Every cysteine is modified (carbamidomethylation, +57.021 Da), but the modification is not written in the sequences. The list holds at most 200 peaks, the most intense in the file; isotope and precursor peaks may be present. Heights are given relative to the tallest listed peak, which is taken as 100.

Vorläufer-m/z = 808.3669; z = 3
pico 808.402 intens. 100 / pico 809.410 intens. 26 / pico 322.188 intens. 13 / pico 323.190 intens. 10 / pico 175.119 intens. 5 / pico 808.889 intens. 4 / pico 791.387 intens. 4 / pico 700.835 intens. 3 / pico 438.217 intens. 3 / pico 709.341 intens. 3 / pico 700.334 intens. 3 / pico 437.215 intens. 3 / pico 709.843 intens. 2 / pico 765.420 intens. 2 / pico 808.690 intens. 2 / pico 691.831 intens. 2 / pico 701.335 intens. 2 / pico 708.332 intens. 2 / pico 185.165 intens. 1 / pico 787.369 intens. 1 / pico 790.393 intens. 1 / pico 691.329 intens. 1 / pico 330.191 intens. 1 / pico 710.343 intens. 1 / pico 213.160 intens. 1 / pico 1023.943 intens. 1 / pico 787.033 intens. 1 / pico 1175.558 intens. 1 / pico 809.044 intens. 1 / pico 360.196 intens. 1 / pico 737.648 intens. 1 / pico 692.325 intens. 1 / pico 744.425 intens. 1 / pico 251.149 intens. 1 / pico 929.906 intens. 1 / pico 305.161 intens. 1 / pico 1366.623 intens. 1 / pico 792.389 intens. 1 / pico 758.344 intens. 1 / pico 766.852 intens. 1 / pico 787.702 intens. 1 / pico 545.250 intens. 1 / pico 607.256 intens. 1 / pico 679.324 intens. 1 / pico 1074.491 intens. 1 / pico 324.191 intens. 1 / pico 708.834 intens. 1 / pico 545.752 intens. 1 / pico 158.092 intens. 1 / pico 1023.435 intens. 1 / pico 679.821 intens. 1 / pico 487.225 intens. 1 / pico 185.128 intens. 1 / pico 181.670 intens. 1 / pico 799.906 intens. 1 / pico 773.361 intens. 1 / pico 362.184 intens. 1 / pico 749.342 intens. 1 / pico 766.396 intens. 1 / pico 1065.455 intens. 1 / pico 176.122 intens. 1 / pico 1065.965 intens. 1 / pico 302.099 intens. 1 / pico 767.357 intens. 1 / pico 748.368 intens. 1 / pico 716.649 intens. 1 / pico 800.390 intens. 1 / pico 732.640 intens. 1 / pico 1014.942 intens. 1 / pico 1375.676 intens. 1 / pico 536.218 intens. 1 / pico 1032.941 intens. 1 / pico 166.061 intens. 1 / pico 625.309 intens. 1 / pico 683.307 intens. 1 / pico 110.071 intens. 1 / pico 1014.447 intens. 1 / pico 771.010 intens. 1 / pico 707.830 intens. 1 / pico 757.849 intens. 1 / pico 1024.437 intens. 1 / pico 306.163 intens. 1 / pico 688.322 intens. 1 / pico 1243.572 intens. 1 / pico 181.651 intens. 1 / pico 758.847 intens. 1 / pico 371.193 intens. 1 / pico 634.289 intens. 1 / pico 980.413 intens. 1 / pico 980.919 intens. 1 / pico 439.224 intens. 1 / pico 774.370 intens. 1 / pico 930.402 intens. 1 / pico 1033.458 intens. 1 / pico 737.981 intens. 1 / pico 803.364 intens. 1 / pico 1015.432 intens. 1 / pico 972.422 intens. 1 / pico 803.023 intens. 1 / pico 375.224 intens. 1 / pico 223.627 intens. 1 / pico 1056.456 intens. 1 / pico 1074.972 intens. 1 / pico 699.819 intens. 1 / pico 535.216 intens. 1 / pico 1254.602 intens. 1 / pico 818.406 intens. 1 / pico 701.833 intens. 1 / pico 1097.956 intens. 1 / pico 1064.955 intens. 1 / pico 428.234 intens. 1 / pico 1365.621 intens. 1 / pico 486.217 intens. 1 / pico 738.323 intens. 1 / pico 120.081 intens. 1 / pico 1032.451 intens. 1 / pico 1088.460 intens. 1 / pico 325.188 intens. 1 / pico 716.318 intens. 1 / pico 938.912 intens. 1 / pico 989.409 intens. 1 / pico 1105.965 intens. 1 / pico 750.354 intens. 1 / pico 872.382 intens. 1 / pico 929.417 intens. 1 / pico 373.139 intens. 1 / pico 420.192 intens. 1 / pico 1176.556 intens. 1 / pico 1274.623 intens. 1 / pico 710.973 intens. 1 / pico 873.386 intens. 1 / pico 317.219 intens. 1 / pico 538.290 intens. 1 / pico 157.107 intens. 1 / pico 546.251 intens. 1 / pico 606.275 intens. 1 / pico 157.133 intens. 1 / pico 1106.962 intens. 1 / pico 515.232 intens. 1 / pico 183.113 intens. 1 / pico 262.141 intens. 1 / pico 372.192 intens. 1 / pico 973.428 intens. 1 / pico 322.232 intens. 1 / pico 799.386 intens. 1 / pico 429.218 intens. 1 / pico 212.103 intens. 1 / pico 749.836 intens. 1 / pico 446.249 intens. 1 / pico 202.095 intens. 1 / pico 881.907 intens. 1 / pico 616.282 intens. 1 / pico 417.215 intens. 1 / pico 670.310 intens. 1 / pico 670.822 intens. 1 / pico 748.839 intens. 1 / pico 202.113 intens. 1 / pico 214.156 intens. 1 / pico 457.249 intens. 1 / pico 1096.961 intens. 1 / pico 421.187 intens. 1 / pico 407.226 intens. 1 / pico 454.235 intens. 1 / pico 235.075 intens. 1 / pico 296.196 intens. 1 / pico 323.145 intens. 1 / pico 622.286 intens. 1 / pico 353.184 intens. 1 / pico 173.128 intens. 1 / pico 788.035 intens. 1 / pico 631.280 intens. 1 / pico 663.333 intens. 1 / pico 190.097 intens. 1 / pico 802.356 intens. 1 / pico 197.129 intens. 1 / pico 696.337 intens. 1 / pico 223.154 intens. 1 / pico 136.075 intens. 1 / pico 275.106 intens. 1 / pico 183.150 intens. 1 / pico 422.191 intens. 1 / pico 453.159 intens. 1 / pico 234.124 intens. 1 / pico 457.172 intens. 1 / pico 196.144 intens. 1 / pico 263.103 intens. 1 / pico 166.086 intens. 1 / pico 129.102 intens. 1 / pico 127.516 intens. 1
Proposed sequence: IVM(+15.99)STNNDDPAGACRPFDRDR (fairly high, 90%)
Mods: oxidation on M3 | Molecular formula: C97H155N33O36S2 | Backbone bonds with an ion: 7 of 20 | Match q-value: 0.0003 | Protein match: 3-oxoacyl-[acyl-carrier-protein] synthase 2 (kasB, P9WQD7) | Location: 214-234 | Precursor neutral mass: 2422.079 Da
Fragment ions:
- immonium F, 120.081
- y1-H2O, 157.107
- y1-NH3, 158.092
- y1, 175.119
- y1 13C, 176.122
- a2, 185.165
- b2, 213.160
- y3++, 223.627
- b3-CH4SO, 296.196
- b3, 360.196
- y3-H2O, 428.234
- b4-H2O, 429.218
- y3, 446.249
- y10-H2O++, 616.282
- int PFDRD, 631.280
- y12-H2O++, 700.334
- y12-NH3++, 700.835
- y12-NH3++ 13C, 701.335
- y12-NH3++ 13C2, 701.833
- y5, 708.332
- y12++, 709.341
- y12++ 13C, 709.843
- y12++ 13C2, 710.343
- y19+++, 737.648
- y19+++ 13C, 737.981
- y13-H2O++, 757.849
- b7-H2O, 758.344
- y13++, 766.852
- y13++ 13C, 767.357
- p-CH4SO+++, 787.033
- p-CH4SO+++ 13C, 787.369
- p-CH4SO+++ 13C2, 787.702
- p-CH4SO+++ 13C3, 788.035
- p-H2O+++, 802.356
- y15-H2O++, 872.382
- y16-NH3++, 929.906
- y16-NH3++ 13C, 930.402
- b18-H2O++, 980.413
- b18-H2O++ 13C, 980.919
- y18-H2O++, 1023.435
- y18-NH3++, 1023.943
- y18-NH3++ 13C, 1024.437
- y18++, 1032.451
- y19-H2O++, 1096.961
- y19++, 1105.965

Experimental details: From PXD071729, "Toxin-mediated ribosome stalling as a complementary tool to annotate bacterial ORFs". The sample material stems from Mycobacterium tuberculosis H37Rv. enzyme=trypsin. Spectra were acquired on Orbitrap Eclipse.